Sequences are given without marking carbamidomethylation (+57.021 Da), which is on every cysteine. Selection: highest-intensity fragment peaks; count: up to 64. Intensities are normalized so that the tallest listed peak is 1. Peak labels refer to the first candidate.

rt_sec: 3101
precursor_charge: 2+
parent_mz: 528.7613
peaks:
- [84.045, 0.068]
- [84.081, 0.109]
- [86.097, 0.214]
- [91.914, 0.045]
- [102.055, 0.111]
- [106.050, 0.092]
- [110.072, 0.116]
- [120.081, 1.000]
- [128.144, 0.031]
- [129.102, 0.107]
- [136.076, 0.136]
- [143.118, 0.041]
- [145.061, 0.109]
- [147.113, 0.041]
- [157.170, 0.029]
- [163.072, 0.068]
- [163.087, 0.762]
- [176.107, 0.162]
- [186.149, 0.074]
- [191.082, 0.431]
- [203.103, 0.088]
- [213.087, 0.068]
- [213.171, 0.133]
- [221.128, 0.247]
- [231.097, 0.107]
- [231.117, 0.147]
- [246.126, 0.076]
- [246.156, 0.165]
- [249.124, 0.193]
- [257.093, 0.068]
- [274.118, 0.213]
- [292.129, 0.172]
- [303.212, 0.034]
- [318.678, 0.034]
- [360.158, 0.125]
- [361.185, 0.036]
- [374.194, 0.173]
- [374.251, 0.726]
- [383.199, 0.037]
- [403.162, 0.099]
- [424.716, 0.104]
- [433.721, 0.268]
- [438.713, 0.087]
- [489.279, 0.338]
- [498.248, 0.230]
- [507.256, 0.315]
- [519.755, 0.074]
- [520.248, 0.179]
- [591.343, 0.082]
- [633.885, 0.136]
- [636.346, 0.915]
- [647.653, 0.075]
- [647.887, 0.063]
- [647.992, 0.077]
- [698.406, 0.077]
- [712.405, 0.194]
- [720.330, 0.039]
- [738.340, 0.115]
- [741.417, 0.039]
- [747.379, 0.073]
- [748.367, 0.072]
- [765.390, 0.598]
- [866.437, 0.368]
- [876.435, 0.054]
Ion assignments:
mz,ion
120.081,imm F
636.346,y5
163.087,a1
374.251,y3
765.390,y6
191.082,b1
866.437,y7
489.279,y4
433.721,y7++
274.118,b2-H2O
520.248,p-NH3++
374.194,y6-H2O++
292.129,b2
102.055,imm E
84.081,imm K-NH3
129.102,y1-H2O
231.097,int TE
424.716,y7-H2O++
403.162,b3-H2O
203.103,int TE-CO
519.755,p-H2O++
747.379,y6-H2O
748.367,y6-NH3
84.045,imm E-H2O
213.087,int TE-H2O
147.113,y1
383.199,y6++
303.212,y2
318.678,y5++
Candidate: [Carbamyl]-FTEFDARK
Confidence: 99%
Formula: C47H69N13O15 | Calculated mass: 1055.5036 Da | Share of listed intensity explained: 65% | Bonds covered: 7 of 7 | Observed mass: 1055.508 Da | Residues the ladder does not order: none

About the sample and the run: Organism: Homo sapiens. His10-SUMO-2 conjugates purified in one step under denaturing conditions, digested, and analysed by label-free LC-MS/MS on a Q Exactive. Experimental condition: strain: U2OS; extract: His10-SUMO-2 conjugate purification (denaturing). The sample was digested using trypsin. Fragmented using HCD.